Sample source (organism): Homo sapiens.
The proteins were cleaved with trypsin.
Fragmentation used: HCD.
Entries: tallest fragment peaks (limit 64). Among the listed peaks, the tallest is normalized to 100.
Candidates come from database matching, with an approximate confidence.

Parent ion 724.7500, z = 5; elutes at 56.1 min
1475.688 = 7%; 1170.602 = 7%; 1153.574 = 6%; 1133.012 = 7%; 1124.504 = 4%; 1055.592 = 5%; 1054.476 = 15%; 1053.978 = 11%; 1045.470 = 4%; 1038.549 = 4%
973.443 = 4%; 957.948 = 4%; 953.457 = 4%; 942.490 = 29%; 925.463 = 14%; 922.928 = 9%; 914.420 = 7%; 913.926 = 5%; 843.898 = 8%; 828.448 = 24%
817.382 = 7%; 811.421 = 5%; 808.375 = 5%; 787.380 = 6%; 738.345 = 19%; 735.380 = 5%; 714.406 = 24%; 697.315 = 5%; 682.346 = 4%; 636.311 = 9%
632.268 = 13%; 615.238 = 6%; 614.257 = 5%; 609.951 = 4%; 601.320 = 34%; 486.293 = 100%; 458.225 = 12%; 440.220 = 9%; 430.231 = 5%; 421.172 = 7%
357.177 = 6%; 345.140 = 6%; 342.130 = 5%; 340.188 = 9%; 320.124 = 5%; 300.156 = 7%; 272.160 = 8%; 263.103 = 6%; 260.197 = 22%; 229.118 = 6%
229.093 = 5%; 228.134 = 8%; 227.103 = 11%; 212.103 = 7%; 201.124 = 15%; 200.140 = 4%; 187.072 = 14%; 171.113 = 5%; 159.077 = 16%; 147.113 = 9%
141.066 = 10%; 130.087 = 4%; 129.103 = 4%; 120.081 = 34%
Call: ADIGTPSNFQHIGHVGWDPN[Deamidated]TGFDLNNLDPELK, probability 0.40; alternatively ADIGTPSNFQHIGHVGWDPNTGFDLNNLDPELK selected as M+1, probability 0.30; alternatively ADIGTPSNFQ[Deamidated]HIGHVGWDPNTGFDLNNLDPELK, probability 0.15; alternatively ADIGTPSN[Deamidated]FQHIGHVGWDPNTGFDLNNLDPELK, probability 0.05
Protein match: Actin nucleation-promoting factor WASL (WASL, O00401); Location: 201-233; Organism: Homo sapiens; Neutral mass: 3618.714 Da
Fragment matches (first sequence): 147.113 is y1, 260.197 is y2, 486.293 is y4, 601.320 is y5, 714.406 is y6, 828.448 is y7, 942.490 is y8, 1170.602 is y10, 187.072 is b2, 300.156 is b3, 357.177 is b4, 458.225 is b5, 817.382 is b23 3+, 129.103 is y1-H2O, 130.087 is y1-NH3, 811.421 is y7-NH3, 925.463 is y8-NH3, 1038.549 is y9-NH3, 1153.574 is y10-NH3, 787.380 is y14-NH3 2+, 957.948 is b18-H2O 2+, 159.077 is a2, 272.160 is a3, 430.231 is a5, 171.113 is internal IG, 200.140 is internal LN-CO, 201.124 is internal DI-CO, 227.103 is internal PE, 228.134 is internal LN, 229.093 is internal NN, 229.118 is internal DI, 263.103 is internal FD, 320.124 is internal GFD, 340.188 is internal PEL, 342.130 is internal DPE, 421.172 is internal N[Deamidated]TGF, 120.081 is imm(F)